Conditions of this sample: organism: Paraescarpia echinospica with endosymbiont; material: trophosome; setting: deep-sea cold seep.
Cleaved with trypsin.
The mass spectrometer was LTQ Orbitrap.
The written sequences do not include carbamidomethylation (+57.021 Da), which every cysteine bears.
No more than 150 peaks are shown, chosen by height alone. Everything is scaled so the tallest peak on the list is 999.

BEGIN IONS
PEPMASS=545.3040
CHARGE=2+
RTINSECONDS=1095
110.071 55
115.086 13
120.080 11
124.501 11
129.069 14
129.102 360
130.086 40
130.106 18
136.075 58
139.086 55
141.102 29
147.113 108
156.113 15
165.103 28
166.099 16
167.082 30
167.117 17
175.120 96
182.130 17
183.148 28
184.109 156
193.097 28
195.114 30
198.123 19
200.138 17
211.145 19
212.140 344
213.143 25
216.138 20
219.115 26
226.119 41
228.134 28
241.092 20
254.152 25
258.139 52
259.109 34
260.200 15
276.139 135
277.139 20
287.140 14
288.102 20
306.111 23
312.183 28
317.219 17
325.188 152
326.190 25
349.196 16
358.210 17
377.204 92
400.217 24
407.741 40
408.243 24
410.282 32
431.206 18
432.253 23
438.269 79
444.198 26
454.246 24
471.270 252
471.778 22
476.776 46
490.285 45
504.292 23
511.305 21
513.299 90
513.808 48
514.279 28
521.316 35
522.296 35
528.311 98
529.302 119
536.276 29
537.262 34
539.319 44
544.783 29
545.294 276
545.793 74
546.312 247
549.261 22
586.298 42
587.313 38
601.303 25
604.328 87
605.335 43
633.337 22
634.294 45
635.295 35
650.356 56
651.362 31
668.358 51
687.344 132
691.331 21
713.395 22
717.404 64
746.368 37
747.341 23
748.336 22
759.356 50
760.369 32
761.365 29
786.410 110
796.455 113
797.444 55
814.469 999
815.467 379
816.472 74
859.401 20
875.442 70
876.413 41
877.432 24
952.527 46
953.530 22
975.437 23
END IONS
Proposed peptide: M[Oxidation]KPLNLTEK
Match confidence: 99%
Molecular formula: C47H84N12O15S
Monoisotopic mass: 1088.5900 Da
Precursor mass error: +3.2 ppm
Bond coverage: 7 of 8
Fragment ions: 129.102 y1-H2O, 130.086 y1-NH3, 130.106 y1-H2O M+1, 147.113 y1, 212.140 b2-CH4SO, 213.143 b2-CH4SO M+1, 259.109 b2-NH3, 276.139 b2, 325.188 int(PLN), 326.190 int(PLN) M+1, 377.204 y3, 407.741 y7(2+), 408.243 y7(2+) M+1, 438.269 int(PLNL), 471.778 y8(2+), 490.285 y4, 539.319 int(PLNLT), 587.313 y5-NH3, 604.328 y5, 605.335 y5 M+1, 668.358 int(PLNLTE), 713.395 b6, 717.404 y6, 796.455 y7-H2O, 797.444 y7-NH3, 814.469 y7, 815.467 y7 M+1, 816.472 y7 M+2